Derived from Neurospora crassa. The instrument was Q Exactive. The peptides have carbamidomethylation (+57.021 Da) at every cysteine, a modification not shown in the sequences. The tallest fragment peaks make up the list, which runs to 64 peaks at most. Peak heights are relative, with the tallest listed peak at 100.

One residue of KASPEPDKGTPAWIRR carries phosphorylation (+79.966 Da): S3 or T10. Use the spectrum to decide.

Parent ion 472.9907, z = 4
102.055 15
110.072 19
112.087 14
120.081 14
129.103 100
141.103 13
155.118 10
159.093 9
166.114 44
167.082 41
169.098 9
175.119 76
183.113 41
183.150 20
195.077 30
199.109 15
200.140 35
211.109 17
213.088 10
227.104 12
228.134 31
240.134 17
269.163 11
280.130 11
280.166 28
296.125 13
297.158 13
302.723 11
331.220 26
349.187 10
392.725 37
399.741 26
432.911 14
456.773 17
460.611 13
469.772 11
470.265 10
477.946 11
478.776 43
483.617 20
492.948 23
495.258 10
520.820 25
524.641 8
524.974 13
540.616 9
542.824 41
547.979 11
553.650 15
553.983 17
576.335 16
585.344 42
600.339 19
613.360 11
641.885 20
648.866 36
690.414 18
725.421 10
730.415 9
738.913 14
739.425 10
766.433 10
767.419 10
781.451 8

S3 accounts for y8(2+) at 478.776, y9(2+) at 542.824 and y11(2+) at 648.866, which T10 cannot do. The modification is located at S3, i.e. KAS(+79.97)PEPDKGTPAWIRR.

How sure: confident
Peak identities: {"175.119": "y1", "331.220": "y2", "166.114": "y2(2+)", "399.741": "y6(2+)", "478.776": "y8(2+)", "542.824": "y9(2+)", "600.339": "y10(2+)", "648.866": "y11(2+)", "432.911": "y11(3+)", "200.140": "b2", "613.360": "y4-17", "781.451": "y6-17", "469.772": "y8-18(2+)", "470.265": "y8-17(2+)", "183.113": "b2-17", "269.163": "b3-98", "495.258": "b5-98", "102.055": "immonium E", "112.087": "immonium R-17", "159.093": "immonium W"}